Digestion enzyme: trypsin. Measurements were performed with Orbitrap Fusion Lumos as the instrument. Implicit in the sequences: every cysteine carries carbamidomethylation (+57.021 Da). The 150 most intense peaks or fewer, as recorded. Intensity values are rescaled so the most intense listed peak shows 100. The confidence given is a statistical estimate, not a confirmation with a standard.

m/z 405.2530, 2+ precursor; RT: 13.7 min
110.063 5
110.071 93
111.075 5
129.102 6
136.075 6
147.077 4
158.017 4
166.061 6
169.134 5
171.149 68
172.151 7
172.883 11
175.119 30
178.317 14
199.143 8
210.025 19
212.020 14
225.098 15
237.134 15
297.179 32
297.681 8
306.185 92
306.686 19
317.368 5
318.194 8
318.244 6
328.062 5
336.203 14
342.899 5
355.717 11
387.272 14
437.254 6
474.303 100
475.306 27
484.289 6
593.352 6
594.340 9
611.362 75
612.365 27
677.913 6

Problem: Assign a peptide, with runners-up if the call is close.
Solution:
* VVHSVLR | very high

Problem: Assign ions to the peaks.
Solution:
474.30 y4
110.07 imm. H
306.19 y5++
611.36 y5
171.15 a2
297.18 y5-H2O++
175.12 y1
475.31 y4 13C
612.37 y5 13C
306.69 y5++ 13C
237.13 int. VH
225.10 int. HS
336.20 b3
387.27 y3
355.72 y6++
594.34 y5-NH3
297.68 y5-H2O++ 13C
318.19 b6++
199.14 b2
172.15 a2 13C
593.35 y5-H2O
111.08 imm. H 13C

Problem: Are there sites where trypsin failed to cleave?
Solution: Missed sites: 0.

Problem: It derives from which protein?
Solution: Bifunctional 3'-5' exonuclease/ATP-dependent helicase WRN (wrn, O93530), residues 497 to 503 (other genes whose proteins hold it: 2).